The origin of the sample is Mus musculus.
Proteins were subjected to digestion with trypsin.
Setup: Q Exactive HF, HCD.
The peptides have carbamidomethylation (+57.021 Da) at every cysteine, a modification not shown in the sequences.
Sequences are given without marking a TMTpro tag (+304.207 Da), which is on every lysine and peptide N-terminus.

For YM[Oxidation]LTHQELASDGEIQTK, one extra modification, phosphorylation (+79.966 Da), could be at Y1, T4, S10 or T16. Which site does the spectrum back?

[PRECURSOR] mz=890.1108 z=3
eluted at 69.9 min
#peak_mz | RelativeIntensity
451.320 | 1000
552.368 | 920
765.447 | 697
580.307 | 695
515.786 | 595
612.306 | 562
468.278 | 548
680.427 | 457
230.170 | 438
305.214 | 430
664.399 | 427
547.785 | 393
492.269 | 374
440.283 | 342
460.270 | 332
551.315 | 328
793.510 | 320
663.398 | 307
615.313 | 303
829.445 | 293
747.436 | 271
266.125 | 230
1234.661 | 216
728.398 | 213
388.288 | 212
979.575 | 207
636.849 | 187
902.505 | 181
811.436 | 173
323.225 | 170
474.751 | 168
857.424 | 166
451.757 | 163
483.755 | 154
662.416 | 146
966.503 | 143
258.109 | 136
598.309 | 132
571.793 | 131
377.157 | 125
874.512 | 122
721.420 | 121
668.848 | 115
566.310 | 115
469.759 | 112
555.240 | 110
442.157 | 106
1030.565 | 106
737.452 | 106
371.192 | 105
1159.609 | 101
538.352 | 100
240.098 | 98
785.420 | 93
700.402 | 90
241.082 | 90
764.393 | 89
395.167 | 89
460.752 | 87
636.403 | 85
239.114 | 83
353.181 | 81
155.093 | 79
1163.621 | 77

The observation of b6++ at 547.785, b7++ at 612.306 and b4 at 829.445 is consistent with S10 and inconsistent with T4. It is S10, and not T16, that fits y2 at 552.368, y3 at 680.427 and y4 at 793.510. The observation of b1 at 468.278, b6++ at 547.785 and b7++ at 612.306 is consistent with S10 and inconsistent with Y1. So it is S10: YM[Oxidation]LTHQELAS[Phospho]DGEIQTK.

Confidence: confident
Fragment annotation:
- internal TH, 239.114
- internal QE-H2O, 240.098
- internal QE, 258.109
- internal HQ, 266.125
- whole tag, 305.214
- internal QEL-H2O, 353.181
- internal QEL, 371.192
- internal HQE-H2O, 377.157
- internal HQE, 395.167
- a1, 440.283
- y1, 451.320
- b1, 468.278
- b5-H2O++, 474.751
- b5++, 483.755
- b6++, 547.785
- b2-CH4SO, 551.315
- y2, 552.368
- b7++, 612.306
- b2, 615.313
- y3-H2O, 662.416
- y3-NH3, 663.398
- b3-CH4SO, 664.399
- b8++, 668.848
- y3, 680.427
- a3, 700.402
- b3, 728.398
- b4-CH4SO, 765.447
- y4, 793.510
- b4-H2O, 811.436
- b4, 829.445
- b5-CH4SO, 902.505
- b5, 966.503
- y6, 979.575
- b6-CH4SO, 1030.565
- b7-CH4SO, 1159.609
- y8-H3PO4, 1163.621
- y9-H3PO4, 1234.661